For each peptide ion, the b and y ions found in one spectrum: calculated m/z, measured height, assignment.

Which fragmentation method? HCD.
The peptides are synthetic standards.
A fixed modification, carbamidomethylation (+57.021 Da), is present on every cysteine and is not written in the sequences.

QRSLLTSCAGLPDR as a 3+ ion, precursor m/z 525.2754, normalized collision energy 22
175.119 = 6 y1; 194.103 = 6 y3^2+; 250.645 = 3 y4^2+; 290.146 = 1 y2; 299.687 = 4 b5^2+; 314.674 = 5 y6^2+; 350.211 = 12 b6^2+; 387.199 = 68 y3; 393.727 = 6 b7^2+; 394.690 = 20 y7^2+
438.206 = 13 y8^2+; 473.742 = 11 b8^2+; 485.283 = 7 b4; 488.729 = 7 y9^2+; 500.283 = 17 y4; 509.261 = 15 b9^2+; 537.772 = 18 b10^2+; 545.271 = 1 y10^2+; 557.304 = 100 y5; 594.314 = 11 b11^2+
598.367 = 23 b5; 628.341 = 59 y6; 645.330 = 3 y12^2+; 699.415 = 21 b6; 723.380 = 1 y13^2+; 786.447 = 14 b7; 788.372 = 20 y7; 875.404 = 11 y8; 946.477 = 5 b8; 976.452 = 3 y9
1017.515 = 1 b9; 1074.536 = 7 b10; 1187.620 = 2 b11

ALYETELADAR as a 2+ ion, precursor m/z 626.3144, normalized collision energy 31
175.119 = 8 y1; 185.128 = 31 b2; 246.156 = 65 y2; 348.192 = 12 b3; 361.183 = 10 y3; 432.220 = 22 y4; 477.234 = 5 b4; 534.254 = 4 y9^2+; 545.304 = 36 y5; 674.347 = 33 y6
775.394 = 100 y7; 904.437 = 71 y8; 1067.500 = 76 y9

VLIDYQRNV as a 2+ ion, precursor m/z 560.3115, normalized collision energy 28
118.086 = 1 y1; 213.160 = 51 b2; 232.129 = 1 y2; 326.244 = 2 b3; 340.180 = 1 y5^2+; 388.230 = 6 y3; 441.271 = 3 b4; 454.235 = 5 y7^2+; 501.772 = 1 b8^2+; 510.777 = 1 y8^2+
516.289 = 10 y4; 679.352 = 31 y5; 794.379 = 77 y6; 888.494 = 2 b7; 907.463 = 100 y7; 1002.537 = 2 b8; 1020.547 = 14 y8

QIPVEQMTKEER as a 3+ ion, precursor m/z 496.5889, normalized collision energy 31
175.119 = 10 y1; 242.150 = 10 b2; 281.153 = 1 y4^2+; 304.162 = 14 y2; 331.677 = 2 y5^2+; 397.197 = 2 y6^2+; 433.204 = 8 y3; 461.227 = 5 y7^2+; 525.748 = 23 y8^2+; 561.299 = 10 y4
575.282 = 19 y9^2+; 623.808 = 100 y10^2+; 662.347 = 14 y5; 680.350 = 3 y11^2+; 793.387 = 13 y6; 921.446 = 9 y7; 1050.488 = 20 y8; 1149.557 = 4 y9

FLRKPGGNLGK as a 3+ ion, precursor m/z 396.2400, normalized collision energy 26
147.113 = 41 y1; 204.134 = 27 y2; 261.160 = 12 b2; 273.182 = 7 b4^2+; 317.218 = 9 y3; 321.682 = 52 y7^2+; 321.708 = 10 b5^2+; 350.219 = 3 b6^2+; 378.729 = 3 b7^2+; 385.730 = 4 y8^2+
417.261 = 13 b3; 431.261 = 3 y4; 435.751 = 39 b8^2+; 463.780 = 62 y9^2+; 488.283 = 11 y5; 492.293 = 27 b9^2+; 520.322 = 100 y10^2+; 520.804 = 57 b10^2+; 545.304 = 39 y6; 545.356 = 52 b4
642.357 = 20 y7; 699.430 = 2 b6; 756.452 = 3 b7; 770.452 = 1 y8; 870.494 = 4 b8

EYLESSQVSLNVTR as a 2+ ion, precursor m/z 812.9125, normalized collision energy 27
175.119 = 7 y1; 276.167 = 20 y2; 293.113 = 58 b2; 375.235 = 10 y3; 406.197 = 19 b3; 489.278 = 23 y4; 535.240 = 12 b4; 545.796 = 1 y10^2+; 602.362 = 14 y5; 610.318 = 6 y11^2+
622.272 = 5 b5; 666.859 = 12 y12^2+; 689.394 = 99 y6; 709.304 = 2 b6; 748.391 = 2 y13^2+; 788.462 = 57 y7; 837.362 = 3 b7; 916.521 = 41 y8; 936.431 = 7 b8; 1003.553 = 54 y9
1023.463 = 1 b9; 1090.585 = 100 y10; 1219.628 = 64 y11; 1332.712 = 24 y12; 1349.658 = 3 b12

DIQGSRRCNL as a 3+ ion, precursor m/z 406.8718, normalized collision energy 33
132.102 = 3 y1; 229.118 = 5 b2; 246.145 = 1 y2; 357.177 = 1 b3; 359.693 = 1 y5^2+; 403.208 = 1 y6^2+; 431.719 = 30 y7^2+; 487.235 = 29 b8^2+; 495.749 = 100 y8^2+; 544.257 = 1 b9^2+
552.291 = 3 y9^2+; 562.277 = 1 y4